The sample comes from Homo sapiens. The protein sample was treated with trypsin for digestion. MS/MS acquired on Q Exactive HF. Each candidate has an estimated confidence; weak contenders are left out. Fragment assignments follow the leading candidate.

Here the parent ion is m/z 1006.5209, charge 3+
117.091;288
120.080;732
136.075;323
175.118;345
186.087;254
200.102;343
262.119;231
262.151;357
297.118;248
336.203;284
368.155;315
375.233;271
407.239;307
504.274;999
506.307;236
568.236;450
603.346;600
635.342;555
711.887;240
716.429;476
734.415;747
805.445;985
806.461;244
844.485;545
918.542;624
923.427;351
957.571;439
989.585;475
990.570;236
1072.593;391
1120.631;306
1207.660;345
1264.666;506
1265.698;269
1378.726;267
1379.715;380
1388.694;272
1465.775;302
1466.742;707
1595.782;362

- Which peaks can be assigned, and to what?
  {"y1": 175.118, "y2": 262.151, "y3": 375.233, "y4": 504.274, "y5": 603.346, "y6": 716.429, "y7": 844.485, "y8": 957.571, "y9": 1120.631, "y10": 1207.660, "y11": 1264.666, "y12": 1379.715, "y13": 1466.742, "y14": 1595.782, "b3": 336.203, "b4": 407.239, "b5": 506.307, "b6": 635.342, "b7": 734.415, "b8": 805.445, "b9": 918.542, "b10": 989.585, "b14 2+": 711.887, "b26 2+": 1378.726, "internal NA": 186.087, "internal FN": 262.119, "imm(F)": 120.080, "imm(Y)": 136.075}

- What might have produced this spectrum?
  VVHAVEVALATFNAESN[Deamidated]GSYLQLVEISR - 95%

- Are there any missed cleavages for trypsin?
  No.

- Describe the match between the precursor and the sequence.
  theoretical_mz=1006.5241; error=-3.2 ppm.